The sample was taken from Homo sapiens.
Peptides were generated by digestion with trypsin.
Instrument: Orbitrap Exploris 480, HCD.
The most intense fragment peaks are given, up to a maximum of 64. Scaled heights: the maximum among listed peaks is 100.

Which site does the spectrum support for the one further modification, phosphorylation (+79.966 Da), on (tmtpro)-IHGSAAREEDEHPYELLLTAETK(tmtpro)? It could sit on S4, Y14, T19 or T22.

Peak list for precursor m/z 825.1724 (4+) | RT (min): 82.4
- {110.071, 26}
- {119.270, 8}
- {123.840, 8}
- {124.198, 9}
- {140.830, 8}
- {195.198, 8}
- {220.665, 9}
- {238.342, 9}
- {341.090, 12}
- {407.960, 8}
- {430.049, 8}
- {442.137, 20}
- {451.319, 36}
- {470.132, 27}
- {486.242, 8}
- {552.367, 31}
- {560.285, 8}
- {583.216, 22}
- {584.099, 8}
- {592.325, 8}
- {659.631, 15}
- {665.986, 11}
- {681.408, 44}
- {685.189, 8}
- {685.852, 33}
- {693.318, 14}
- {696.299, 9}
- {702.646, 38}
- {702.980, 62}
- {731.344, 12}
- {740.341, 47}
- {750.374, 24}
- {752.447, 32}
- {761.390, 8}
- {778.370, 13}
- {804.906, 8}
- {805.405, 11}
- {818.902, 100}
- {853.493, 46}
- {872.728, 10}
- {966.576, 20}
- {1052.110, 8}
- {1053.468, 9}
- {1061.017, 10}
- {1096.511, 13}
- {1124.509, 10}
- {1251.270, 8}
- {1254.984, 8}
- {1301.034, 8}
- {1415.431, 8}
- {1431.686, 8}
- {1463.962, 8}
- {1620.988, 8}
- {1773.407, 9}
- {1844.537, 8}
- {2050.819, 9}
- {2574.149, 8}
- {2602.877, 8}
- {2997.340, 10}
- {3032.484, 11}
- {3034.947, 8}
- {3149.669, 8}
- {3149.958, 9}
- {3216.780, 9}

Putting the modification on Y14 matches b15+++ at 702.646, b16+++ at 740.341 and y5 at 853.493; putting it on T19 does not. The ion evidence from b15+++ at 702.646, b16+++ at 740.341 and y5 at 853.493 matches a modified Y14 and not a modification on T22. Compatible with b10++ at 685.852, b11++ at 750.374 and b12++ at 818.902: Y14. Not compatible: S4. The location is Y14: (tmtpro)-IHGSAAREEDEHPY(ph)ELLLTAETK(tmtpro).

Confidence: almost certain
Fragment annotation: 818.902: b12++, 702.980: b15+++ isotope, 740.341: b16+++, 853.493: y5, 681.408: y3, 702.646: b15+++, 451.319: y1, 685.852: b10++, 752.447: y4, 552.367: y2, 470.132: internal PY(ph)E, 110.071: imm. H, 750.374: b11++, 583.216: internal PY(ph)EL, 966.576: y6, 659.631: b14+++, 341.090: internal PY(ph), 696.299: internal PY(ph)ELL, 1053.468: b15++, 1431.686: y22-H2O++